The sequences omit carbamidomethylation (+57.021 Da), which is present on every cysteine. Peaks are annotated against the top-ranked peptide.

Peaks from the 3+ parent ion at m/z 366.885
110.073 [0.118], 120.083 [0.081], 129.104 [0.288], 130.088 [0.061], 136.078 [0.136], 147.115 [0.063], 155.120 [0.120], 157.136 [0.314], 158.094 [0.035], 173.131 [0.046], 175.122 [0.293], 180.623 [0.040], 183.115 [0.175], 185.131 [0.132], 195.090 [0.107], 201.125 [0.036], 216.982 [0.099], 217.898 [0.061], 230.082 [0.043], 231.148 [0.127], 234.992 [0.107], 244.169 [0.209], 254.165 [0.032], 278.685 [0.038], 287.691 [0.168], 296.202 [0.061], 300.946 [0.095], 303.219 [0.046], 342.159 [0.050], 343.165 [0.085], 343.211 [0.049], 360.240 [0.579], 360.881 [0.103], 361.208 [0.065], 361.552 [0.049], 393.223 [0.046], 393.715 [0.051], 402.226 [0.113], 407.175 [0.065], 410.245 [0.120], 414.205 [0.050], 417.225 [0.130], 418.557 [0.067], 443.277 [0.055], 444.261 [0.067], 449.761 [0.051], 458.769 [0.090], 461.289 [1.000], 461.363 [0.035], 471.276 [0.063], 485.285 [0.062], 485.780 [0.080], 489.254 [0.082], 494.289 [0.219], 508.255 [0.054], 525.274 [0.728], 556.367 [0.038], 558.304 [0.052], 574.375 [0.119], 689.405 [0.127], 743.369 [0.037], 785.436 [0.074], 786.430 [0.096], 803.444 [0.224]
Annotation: nothing assigned
First choice: none found

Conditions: Experimental condition: material: bacterial cells; medium: meat simulation medium; time: exponential growth phase. Digestion: trypsin. Acquired on Q Exactive HF-X with HCD.